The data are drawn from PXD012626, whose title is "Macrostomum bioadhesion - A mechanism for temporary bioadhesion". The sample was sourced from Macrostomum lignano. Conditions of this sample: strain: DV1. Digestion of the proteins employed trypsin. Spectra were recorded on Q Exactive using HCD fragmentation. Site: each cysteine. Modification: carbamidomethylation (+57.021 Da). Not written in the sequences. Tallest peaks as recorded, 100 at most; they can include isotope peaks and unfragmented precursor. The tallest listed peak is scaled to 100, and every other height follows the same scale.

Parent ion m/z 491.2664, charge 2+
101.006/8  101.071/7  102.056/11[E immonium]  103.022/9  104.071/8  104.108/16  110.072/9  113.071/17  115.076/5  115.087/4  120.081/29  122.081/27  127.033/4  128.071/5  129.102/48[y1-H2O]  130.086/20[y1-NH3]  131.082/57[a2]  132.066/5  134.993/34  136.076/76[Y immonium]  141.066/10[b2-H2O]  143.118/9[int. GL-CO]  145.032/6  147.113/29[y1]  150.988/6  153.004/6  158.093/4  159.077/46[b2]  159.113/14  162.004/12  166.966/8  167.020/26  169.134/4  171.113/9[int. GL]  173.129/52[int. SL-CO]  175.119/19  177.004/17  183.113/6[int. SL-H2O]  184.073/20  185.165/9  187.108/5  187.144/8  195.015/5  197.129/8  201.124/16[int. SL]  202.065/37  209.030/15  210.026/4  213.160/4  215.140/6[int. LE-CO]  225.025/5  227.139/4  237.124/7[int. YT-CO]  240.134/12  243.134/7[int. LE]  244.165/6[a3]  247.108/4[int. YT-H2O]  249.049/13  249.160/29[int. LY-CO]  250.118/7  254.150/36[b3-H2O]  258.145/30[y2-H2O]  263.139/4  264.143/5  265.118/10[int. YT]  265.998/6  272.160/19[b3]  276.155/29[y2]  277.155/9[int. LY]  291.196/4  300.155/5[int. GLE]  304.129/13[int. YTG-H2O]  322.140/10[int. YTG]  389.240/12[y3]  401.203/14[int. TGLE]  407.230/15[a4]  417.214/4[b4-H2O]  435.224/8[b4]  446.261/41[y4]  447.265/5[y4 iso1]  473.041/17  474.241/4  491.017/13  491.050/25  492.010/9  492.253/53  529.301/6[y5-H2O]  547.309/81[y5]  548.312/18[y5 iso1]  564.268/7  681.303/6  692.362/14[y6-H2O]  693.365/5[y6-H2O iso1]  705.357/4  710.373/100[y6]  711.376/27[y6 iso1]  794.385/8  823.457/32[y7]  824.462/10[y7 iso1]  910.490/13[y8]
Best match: ASLYTGLEK [99%]
Elemental formula: C44H72N10O15; Calculated monoisotopic mass: 980.5179 Da; Intensity explained: 62%; Bonds covered: 8 of 8; Order not fixed by the main ion series: none